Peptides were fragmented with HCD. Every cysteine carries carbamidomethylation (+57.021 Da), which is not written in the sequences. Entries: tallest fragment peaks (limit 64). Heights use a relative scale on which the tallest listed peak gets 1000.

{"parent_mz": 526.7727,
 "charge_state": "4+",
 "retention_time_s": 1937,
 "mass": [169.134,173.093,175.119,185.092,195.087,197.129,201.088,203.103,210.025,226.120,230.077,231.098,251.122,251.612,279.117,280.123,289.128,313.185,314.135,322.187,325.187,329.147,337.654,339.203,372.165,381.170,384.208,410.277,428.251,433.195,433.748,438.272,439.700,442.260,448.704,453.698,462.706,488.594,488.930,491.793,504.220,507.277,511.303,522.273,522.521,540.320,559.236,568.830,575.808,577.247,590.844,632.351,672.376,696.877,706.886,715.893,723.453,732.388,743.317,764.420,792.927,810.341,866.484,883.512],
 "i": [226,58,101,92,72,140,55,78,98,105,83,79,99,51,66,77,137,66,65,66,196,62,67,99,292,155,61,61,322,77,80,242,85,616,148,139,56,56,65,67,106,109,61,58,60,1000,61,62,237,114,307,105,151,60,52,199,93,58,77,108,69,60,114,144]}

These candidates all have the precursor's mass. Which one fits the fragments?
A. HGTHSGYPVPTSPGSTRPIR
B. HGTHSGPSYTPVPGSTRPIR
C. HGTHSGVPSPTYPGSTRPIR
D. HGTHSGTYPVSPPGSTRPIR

Chosen: B (HGTHSGPSYTPVPGSTRPIR).

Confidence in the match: 99%
Labelled peaks:
  169.134 PV-28 internal
  175.119 y1
  185.092 PS internal
  195.087 b2
  197.129 PV internal
  251.612 b5-18^2
  280.123 b6-18^2
  289.128 b6^2
  329.147 SGPS internal
  337.654 b7^2
  372.165 b8-18^2
  381.170 b8^2
  433.195 b4
  433.748 y8-17^2
  442.260 y8^2
  453.698 b9-18^2
  462.706 b9^2
  491.793 y9^2
  504.220 b10-18^2
  522.273 parent-18^4
  522.521 parent-17^4
  540.320 y10^2
  559.236 b6-18
  577.247 b6
  590.844 y11^2
  672.376 y12^2
  706.886 y13-18^2
  715.893 y13^2
  743.317 b8-18
  764.420 y14^2
  792.927 y15^2
  866.484 y8-17
  883.512 y8